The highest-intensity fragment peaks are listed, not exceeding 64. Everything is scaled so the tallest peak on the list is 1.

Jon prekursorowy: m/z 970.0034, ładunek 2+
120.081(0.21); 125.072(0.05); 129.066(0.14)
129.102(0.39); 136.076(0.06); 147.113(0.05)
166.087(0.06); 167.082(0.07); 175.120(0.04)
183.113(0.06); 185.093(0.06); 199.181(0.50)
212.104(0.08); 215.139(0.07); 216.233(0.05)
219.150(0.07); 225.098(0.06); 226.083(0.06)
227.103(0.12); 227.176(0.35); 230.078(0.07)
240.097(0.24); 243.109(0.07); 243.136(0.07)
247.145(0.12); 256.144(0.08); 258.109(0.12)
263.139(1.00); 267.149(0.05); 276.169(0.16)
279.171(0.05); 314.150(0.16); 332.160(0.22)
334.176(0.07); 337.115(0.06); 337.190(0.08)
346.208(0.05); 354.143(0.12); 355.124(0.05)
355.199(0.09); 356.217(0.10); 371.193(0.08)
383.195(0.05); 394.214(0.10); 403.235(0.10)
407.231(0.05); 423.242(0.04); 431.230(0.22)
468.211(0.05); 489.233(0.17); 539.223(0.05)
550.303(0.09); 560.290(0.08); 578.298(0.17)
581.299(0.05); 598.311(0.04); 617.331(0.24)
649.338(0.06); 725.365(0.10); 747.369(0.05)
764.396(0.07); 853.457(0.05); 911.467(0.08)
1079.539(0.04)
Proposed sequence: LLEQNPSFVFFKPEPF, near certain, 99%
Modified residues: none
Elemental formula: C96H135N19O24
Theoretical neutral mass: 1937.9927 Da
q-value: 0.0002
Protein match: Membrane-bound lytic murein transglycosylase A (mltA, B4F2F3)
Peptide ends: one end was not made by the enzyme
Residues whose order the peaks leave open: Q4-N5, P6-V9, P13-E14
Marked peaks:
166.087 y1
263.139 y2
489.233 y4
617.331 y5
764.396 y6
911.467 y7
227.176 b2
356.217 b3
598.311 b5
747.369 y6-17
581.299 b5-17
199.181 a2
314.150 internal-PSF-18
332.160 internal-PSF
334.176 internal-SFV
337.190 internal-KPE-18
355.199 internal-KPE
371.193 internal-LEQ
394.214 internal-FVF
423.242 internal-FFK
431.230 internal-PSFV
578.298 internal-PSFVF
725.365 internal-PSFVFF
120.081 F immonium

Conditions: The study's record names Candida albicans and Proteus mirabilis HI4320. Recorded for this sample: strain: HI4320; medium: KBM cell culture medium; treatment: none (unconditioned medium); time: 5 h. The protease here was trypsin. What were the spectra measured on? Q Exactive HF.